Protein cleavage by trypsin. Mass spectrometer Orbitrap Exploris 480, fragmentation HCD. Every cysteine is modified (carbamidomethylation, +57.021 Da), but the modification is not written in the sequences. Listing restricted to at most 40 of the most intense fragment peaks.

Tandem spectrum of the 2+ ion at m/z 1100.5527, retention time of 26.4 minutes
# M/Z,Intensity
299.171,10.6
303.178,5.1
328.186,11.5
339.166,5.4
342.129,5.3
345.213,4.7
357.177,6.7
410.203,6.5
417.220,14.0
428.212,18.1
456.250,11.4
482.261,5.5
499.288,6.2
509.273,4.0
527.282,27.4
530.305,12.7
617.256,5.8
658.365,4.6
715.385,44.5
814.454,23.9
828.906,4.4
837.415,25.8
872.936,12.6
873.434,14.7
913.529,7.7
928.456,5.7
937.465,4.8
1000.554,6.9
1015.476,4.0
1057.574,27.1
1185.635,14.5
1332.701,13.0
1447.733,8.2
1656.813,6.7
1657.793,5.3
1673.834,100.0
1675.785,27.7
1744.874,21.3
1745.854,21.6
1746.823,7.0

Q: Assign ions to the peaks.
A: 303.178 y2 +QR, 417.220 y3 +N, 530.305 y4 +L, 658.365 y5 +Q, 715.385 y6 +G, 814.454 y7 +V, 913.529 y8 +V, 1000.554 y9 +S, 1057.574 y10 +G, 1185.635 y11 +Q, 1332.701 y12 +F, 1447.733 y13 +D, 1673.834 y15 +PE, 837.415 y15++, 1744.874 y16 +A, 872.936 y16++, 328.186 b3 +VEV, 456.250 b4 +Q, 527.282 b5 +A, 1015.476 b9, 1656.813 y15-NH3, 828.906 y15-NH3++, 928.456 y17-NH3++, 509.273 b5-H2O, 499.288 a5, 299.171 int(VQA), 339.166 int(EVQ-H2O), 342.129 int(PED), 357.177 int(EVQ), 428.212 int(EVQA), 617.256 int(PEDFQ), 873.434 y16++ 13C

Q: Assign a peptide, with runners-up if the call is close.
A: VEVQAPEDFQGSVVGQLNQR
Confidence in the match: 99%
Not ruled out: -

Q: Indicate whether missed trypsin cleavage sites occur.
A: No missed cleavages.

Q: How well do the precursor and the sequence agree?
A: The theoretical value, m/z 1100.5533, yields a relative error of -0.5 ppm.